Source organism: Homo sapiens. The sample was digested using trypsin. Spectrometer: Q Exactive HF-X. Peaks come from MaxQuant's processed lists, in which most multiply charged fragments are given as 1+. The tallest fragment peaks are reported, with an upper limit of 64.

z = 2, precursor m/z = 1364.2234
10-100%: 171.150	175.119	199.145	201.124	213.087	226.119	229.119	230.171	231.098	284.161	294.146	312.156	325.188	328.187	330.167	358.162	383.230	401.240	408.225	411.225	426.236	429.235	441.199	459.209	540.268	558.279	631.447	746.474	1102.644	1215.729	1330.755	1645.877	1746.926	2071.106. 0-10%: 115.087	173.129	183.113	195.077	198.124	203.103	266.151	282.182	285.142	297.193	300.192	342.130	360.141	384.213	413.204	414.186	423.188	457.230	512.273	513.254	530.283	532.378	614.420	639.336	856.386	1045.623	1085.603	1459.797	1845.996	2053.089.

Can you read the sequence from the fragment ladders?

Precursor (2+) at m/z 1364.2234: neutral mass 2726.432 Da.

y series read C-terminus first; origin at water plus a proton (19.018):
y1 175.119: +156.101 = R
y2 532.378: +357.259 = K(+229.16)
y3 631.447: +99.069 = V
y4 746.474: +115.027 = D
y? 1045.623: +299.149 = maybe L/I + W; order not shown
y? 1102.644: +57.021 = G
y? 1215.729: +113.085 = L/I
y? 1330.755: +115.026 = D
y? 1459.797: +129.042 = E
y? 1645.877: +186.080 = W
y? 1746.926: +101.049 = T
y? 1845.996: +99.070 = V
y? 2071.106: +225.110 = maybe P + Q; order not shown
What is left from the last y ion to MH+: 656.33 = a stretch of undetermined residues

For the b series, read from the N-terminus and start from a proton (1.007):
b2 231.098: +230.091 = maybe E + T, or M + V; order not shown
b3 330.167: +99.069 = V
b4 429.235: +99.068 = V
b5 558.279: +129.044 = E

Between the cleavages of b 558.279 and y 2071.106, by the precursor mass: 99.06 = V

Putting the steps together: [gap 230.091]VVEV[gap 225.110]VTWEDLG[gap 299.149]DVK[+229.1629]R. This is not a full sequence. L is written for L/I.

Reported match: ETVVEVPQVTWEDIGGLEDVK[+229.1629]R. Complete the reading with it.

ET weighs 230.090, for the gap of 230.091.
PQ weighs 225.111, for the gap of 225.110.
GLE weighs 299.148, for the gap of 299.149.
Peptide mass: 2726.433 Da (calculated).

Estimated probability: 99%
Interpreted peaks: 175.119 y1+ +R, 532.378 y2+ +K[+229.1629], 631.447 y3+ +V, 746.474 y4+ +D, 1045.623 y7+ +GLE, 1102.644 y8+ +G, 1215.729 y9+ +I, 1330.755 y10+ +D, 1459.797 y11+ +E, 1645.877 y12+ +W, 1746.926 y13+ +T, 1845.996 y14+ +V, 2071.106 y16+ +PQ, 231.098 b2+ +ET, 330.167 b3+ +V, 429.235 b4+ +V, 558.279 b5+ +E, 614.420 y3-NH3+, 2053.089 y16-H2O+, 213.087 b2-H2O+, 312.156 b3-H2O+, 411.225 b4-H2O+, 540.268 b5-H2O+, 639.336 b6-H2O+, 203.103 a2+, 401.240 a4+, 530.283 a5+, 171.150 internal-VV-CO, 173.129 internal-TV-CO, 183.113 internal-TV-H2O, 198.124 internal-PQ-CO, 199.145 internal-VV, 201.124 internal-TV, 226.119 internal-PQ, 229.119 internal-VE, 282.182 internal-TVV-H2O, 300.192 internal-TVV, 325.188 internal-VPQ, 328.187 internal-VVE, 358.162 internal-EDI, 426.236 internal-PQVT, 457.230 internal-LEDV, 230.171 whole tag